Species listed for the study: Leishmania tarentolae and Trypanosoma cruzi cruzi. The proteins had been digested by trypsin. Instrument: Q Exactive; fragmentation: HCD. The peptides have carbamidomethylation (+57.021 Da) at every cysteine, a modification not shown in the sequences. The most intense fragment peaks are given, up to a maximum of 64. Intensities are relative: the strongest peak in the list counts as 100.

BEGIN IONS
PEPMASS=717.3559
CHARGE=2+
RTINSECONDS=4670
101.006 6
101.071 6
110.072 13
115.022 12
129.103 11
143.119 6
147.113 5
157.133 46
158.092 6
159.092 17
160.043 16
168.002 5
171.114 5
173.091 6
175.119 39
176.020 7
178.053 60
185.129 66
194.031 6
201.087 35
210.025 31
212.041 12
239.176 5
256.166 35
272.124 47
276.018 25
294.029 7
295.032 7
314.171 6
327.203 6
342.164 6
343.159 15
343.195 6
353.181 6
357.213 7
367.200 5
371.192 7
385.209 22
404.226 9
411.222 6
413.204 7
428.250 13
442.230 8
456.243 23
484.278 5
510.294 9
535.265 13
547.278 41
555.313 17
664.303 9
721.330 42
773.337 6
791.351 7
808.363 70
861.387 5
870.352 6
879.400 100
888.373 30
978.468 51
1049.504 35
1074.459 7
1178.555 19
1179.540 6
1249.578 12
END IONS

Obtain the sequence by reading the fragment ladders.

The neutral mass of the precursor (m/z 717.3559, 2+) is 1432.697 Da.

The y ions, taken from the C-terminus, build up from water plus a proton (19.018):
y1 175.119: +156.101 = R
y3 404.226: +229.107 = tentatively Q + T, order unknown
y4 535.265: +131.039 = M
y5 664.303: +129.038 = E
y6 721.330: +57.027 = G
y7 808.363: +87.033 = S
y8 879.400: +71.037 = A
y9 978.468: +99.068 = V
y10 1049.504: +71.036 = A
y11 1178.555: +129.051 = E
y12 1249.578: +71.023 = A
MH+ - last y ion: 184.13 = tentatively A + L/I, order unknown

We read the b series from the N-terminus, starting from a proton (1.007):
b2 185.129: +184.122 = tentatively A + L/I, order unknown
b3 256.166: +71.037 = A
b4 385.209: +129.043 = E
b5 456.243: +71.034 = A
b6 555.313: +99.070 = V

The steps fix [gap 184.122]AEAVASGEM[gap 229.107]R, where a mass stands for residues that they leave open.

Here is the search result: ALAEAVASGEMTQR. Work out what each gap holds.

AL accounts for the 184.122 gap (calc. 184.121).
TQ accounts for the 229.107 gap (calc. 229.106).
Peptide mass: 1432.698 Da (calculated).

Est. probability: 0.99
Annotated peaks: imm Q (101.071), internal-AV-CO (143.119), a2 (157.133), y1-NH3 (158.092), internal-AV (171.114), internal-AE-CO (173.091), y1 (175.119), b2 (185.129), internal-AE (201.087), b3 (256.166), internal-AEA (272.124), internal-LAE (314.171), a4 (357.213), b4-H2O (367.200), internal-AEAV (371.192), b4 (385.209), y3 (404.226), a5 (428.250), b5 (456.243), y4 (535.265), b6 (555.313), y5 (664.303), y6 (721.330), y7 (808.363), y8-H2O (861.387), y8 (879.400), y9 (978.468), y10 (1049.504), y11 (1178.555), y12 (1249.578)
Apparently also in the isolation window: ETQREEDWWR (2+, m/z 717.82): y3 (547.278), b6 (773.337), y5 (791.351), b7 (888.373)